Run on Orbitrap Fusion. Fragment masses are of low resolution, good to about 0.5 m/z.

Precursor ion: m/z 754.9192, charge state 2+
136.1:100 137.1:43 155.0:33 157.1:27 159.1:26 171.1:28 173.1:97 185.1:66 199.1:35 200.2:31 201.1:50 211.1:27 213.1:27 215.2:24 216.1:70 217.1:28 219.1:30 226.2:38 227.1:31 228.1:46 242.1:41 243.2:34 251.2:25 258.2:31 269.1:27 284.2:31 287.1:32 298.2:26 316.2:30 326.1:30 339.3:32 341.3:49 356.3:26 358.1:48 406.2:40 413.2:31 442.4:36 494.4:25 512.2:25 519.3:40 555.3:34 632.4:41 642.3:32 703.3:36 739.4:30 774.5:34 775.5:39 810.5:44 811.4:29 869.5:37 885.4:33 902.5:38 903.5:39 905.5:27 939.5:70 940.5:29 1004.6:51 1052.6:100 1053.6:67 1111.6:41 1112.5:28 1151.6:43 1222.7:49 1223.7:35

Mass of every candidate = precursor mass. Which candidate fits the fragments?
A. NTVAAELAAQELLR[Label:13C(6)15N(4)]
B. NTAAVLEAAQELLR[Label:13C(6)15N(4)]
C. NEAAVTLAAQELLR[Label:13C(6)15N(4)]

The answer is B, NTAAVLEAAQELLR[Label:13C(6)15N(4)].

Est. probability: 0.99
Interpreted peaks: 185.1 [y1]; 298.2 [y2]; 739.4 [y6]; 810.5 [y7]; 939.5 [y8]; 1052.6 [y9]; 1151.6 [y10]; 1222.7 [y11]; 216.1 [b2]; 287.1 [b3]; 358.1 [b4]; 199.1 [b2-NH3]; 269.1 [b3-H2O]; 811.4 [y7 M+1]; 940.5 [y8 M+1]; 1053.6 [y9 M+1]; 1223.7 [y11 M+1]